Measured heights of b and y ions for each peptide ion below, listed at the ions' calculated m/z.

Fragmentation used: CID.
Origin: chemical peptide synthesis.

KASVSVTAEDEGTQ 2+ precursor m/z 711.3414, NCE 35
248.12  55 [y2]
287.17  97 [b3]
305.15  83 [y3]
337.20  14 [b7++]
372.72  111 [b8++]
386.24  208 [b4]
434.19  69 [y4]
437.24  28 [b9++]
473.27  97 [b5]
494.75  14 [b10++]
549.22  305 [y5]
559.27  69 [b11++]
572.34  888 [b6]
587.78  28 [b12++]
638.31  999 [b13++]
673.39  444 [b7]
678.26  666 [y6]
744.43  375 [b8]
749.29  347 [y7]
850.34  916 [y8]
873.47  500 [b9]
949.41  111 [y9]
988.49  264 [b10]
1036.44  291 [y10]
1117.54  389 [b11]
1135.51  55 [y11]
1174.56  153 [b12]
1222.54  55 [y12]
1275.61  819 [b13]
1293.58  28 [y13]

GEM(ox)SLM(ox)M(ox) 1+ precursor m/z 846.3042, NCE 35
313.09  509 [y2]
334.11  50 [b3]
421.14  30 [b4]
426.17  180 [y3]
513.20  210 [y4]
534.22  190 [b5]
660.24  370 [y5]
681.26  999 [b6]

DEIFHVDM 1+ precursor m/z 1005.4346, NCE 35
501.21  120 [y4]
642.29  410 [b5]
648.28  110 [y5]
741.36  999 [b6]
761.37  80 [y6]
856.38  679 [b7]
890.41  70 [y7]

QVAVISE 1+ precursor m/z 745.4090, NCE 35
228.13  50 [b2]
235.09  40 [y2]
299.17  180 [b3]
348.18  130 [y3]
398.24  669 [b4]
447.24  100 [y4]
511.32  999 [b5]
518.28  180 [y5]
598.36  380 [b6]

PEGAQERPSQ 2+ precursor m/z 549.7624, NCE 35
227.10  265 [b2]
234.11  62 [y2]
284.12  109 [b3]
331.16  125 [y3]
355.16  140 [b4]
372.69  16 [y6++]
384.69  47 [b7++]
408.20  94 [y7++]
436.71  94 [y8++]
476.73  203 [b9++]
483.22  187 [b5]
487.26  265 [y4]
501.24  265 [y9++]
612.26  94 [b6]
616.30  250 [y5]
744.36  359 [y6]
768.36  250 [b7]
815.40  140 [y7]
865.42  31 [b8]
872.42  999 [y8]
952.45  109 [b9]
1001.46  125 [y9]

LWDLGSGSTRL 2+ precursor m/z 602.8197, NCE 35
288.20  43 [y2]
300.17  326 [b2]
389.25  348 [y3]
415.20  543 [b3]
453.24  43 [y9++]
476.28  109 [y4]
528.28  608 [b4]
533.30  282 [y5]
537.27  999 [b10++]
546.28  369 [y10++]
585.30  717 [b5]
620.34  348 [y6]
672.34  130 [b6]
677.36  760 [y7]
729.36  22 [b7]
790.44  304 [y8]
816.39  22 [b8]
905.47  890 [y9]
917.44  22 [b9]
1073.54  22 [b10]
1091.55  22 [y10]

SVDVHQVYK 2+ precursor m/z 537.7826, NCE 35
187.11  160 [b2]
302.13  290 [b3]
310.18  150 [y2]
337.68  100 [y5++]
383.20  10 [b7++]
387.22  170 [y6++]
401.20  40 [b4]
409.24  80 [y3]
444.73  999 [y7++]
494.27  100 [y8++]
666.32  80 [b6]
674.36  519 [y5]
765.39  170 [b7]
773.43  210 [y6]
888.46  679 [y7]
928.45  140 [b8]

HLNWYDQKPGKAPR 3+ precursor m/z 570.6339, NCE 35
175.12  90 [y1]
236.16  10 [y4++]
251.15  170 [b2]
272.17  40 [y2]
276.14  20 [b4++]
313.19  150 [y6++]
343.21  70 [y3]
357.67  10 [b5++]
365.19  30 [b3]
377.24  60 [y7++]
415.19  10 [b6++]
441.27  250 [y8++]
471.30  30 [y4]
479.21  20 [b7++]
498.78  50 [y9++]
528.33  110 [y5]
543.26  80 [b8++]
551.27  100 [b4]
580.31  50 [y10++]
591.79  30 [b9++]
620.30  20 [b10++]
625.38  999 [y6]
673.35  170 [y11++]
684.35  20 [b11++]
714.34  130 [b5]
719.86  20 [b12++]
730.38  819 [y12++]
753.47  30 [y7]
768.39  30 [b13++]
786.92  330 [y13++]
829.36  380 [b6]
881.53  70 [y8]
957.42  190 [b7]
1085.52  50 [b8]

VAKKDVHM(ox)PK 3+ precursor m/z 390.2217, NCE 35
171.11  20 [b2]
244.17  20 [y2]
264.63  90 [y4++]
271.67  20 [b5++]
314.17  649 [y5++]
321.20  10 [b6++]
371.68  180 [y6++]
427.30  30 [b4]
435.73  70 [y7++]
463.25  999 [b8++]
499.78  200 [y8++]
511.78  20 [b9++]
528.26  50 [y4]
535.29  200 [y9++]
542.33  220 [b5]
627.33  10 [y5]
641.40  10 [b6]
870.45  10 [y7]

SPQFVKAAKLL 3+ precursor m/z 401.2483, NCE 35
185.09  111 [b2]
322.23  222 [y6++]
379.71  111 [b7++]
445.30  222 [y8++]
509.33  999 [y9++]
515.36  111 [y5]
535.82  111 [b10++]
557.85  888 [y10++]
559.29  222 [b5]